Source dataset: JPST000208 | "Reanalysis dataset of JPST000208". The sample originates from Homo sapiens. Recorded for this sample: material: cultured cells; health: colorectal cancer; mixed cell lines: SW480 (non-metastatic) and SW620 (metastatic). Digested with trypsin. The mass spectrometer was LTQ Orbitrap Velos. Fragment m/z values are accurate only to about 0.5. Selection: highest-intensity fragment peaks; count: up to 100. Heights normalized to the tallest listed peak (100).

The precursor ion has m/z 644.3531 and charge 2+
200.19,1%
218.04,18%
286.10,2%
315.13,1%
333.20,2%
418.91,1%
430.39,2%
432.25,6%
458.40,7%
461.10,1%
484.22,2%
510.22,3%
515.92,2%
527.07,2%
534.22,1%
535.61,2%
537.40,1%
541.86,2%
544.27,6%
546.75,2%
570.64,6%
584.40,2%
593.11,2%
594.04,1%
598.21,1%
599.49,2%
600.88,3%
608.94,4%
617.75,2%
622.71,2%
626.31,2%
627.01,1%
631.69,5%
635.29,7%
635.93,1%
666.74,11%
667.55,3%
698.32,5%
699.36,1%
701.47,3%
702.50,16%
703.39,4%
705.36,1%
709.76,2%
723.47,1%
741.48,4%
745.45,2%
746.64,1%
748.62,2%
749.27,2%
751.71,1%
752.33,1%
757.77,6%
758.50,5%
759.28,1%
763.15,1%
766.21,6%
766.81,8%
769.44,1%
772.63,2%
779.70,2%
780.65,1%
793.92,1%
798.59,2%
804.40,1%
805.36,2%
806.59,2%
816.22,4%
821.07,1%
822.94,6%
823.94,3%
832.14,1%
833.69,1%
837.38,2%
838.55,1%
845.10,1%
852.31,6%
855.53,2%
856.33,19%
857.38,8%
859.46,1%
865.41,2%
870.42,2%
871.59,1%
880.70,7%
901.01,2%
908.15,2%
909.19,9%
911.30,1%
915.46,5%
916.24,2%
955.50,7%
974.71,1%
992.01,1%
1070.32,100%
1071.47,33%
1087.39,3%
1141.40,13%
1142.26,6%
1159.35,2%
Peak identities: 218.04 (y2), 333.20 (y3), 432.25 (y4), 544.27 (y10^2), 600.88 (y11^2), 635.29 (precursor-H2O^2), 741.48 (b7), 816.22 (y7), 856.33 (b8), 857.38 (b8 iso1), 915.46 (y8), 955.50 (b9), 1070.32 (b10), 1071.47 (b10 iso1), 1087.39 (y10), 1141.40 (b11), 1142.26 (b11 iso1)
Peptide: SLGDVLRDVDAK
Reliability: confident, 99%
Theoretical neutral mass: 1286.6830 Da
Protein's organism: Homo sapiens